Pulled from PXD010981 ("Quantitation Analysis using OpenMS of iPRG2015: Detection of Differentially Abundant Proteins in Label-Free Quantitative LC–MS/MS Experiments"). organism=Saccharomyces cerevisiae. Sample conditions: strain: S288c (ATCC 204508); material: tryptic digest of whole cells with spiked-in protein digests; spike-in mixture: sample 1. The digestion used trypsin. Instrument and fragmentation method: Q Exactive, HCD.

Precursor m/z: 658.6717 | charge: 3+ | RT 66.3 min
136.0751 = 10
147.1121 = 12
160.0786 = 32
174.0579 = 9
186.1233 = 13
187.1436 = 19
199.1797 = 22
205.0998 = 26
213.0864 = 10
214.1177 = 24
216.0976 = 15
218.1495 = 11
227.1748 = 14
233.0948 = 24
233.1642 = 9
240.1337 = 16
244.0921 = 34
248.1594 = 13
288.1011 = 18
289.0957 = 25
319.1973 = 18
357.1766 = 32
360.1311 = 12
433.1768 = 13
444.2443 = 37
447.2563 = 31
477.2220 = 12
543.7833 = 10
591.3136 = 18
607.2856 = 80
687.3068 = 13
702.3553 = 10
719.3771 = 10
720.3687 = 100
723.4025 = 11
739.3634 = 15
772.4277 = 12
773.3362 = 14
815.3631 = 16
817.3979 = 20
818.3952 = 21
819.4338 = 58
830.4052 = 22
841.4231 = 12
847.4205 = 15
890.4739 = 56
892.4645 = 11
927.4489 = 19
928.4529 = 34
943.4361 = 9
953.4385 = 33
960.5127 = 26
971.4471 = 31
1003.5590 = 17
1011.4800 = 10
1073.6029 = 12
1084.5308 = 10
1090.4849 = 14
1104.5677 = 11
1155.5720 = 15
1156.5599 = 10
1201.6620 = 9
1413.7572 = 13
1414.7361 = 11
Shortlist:
* MTAEKPDPTLAVIC[+57.0215]GAATK, 99%
Theoretical neutral mass: 1972.9962 Da
Explained intensity: 47%
Backbone bonds with an ion: 12 of 18
From protein: Acetyl-CoA carboxylase (ACC1, Q00955)
Protein's organism: Saccharomyces cerevisiae
Assigned peaks: y1 = 147.11, y2 = 248.16, y3 = 319.20, y5 = 447.26, y6 = 607.29, y7 = 720.37, y8 = 819.43, y9 = 890.47, y10 = 1003.56, y12 = 1201.66, b2 = 233.09, b4 = 433.18, b9 = 971.45, b10 = 1084.53, b11 = 1155.57, y7-18 = 702.36, b9-18 = 953.44, b9-18(2+) = 477.22, a2 = 205.10, int. PD = 213.09, int. C[+57.0215]GA = 289.10, int. C[+57.0215]GAA = 360.13
Likely also present: NELLQQFPEAK (2+), giving y2 = 218.15, b2 = 244.09, b3 = 357.18, y4 = 444.24, y5 = 591.31, y8 = 960.51, y9 = 1073.60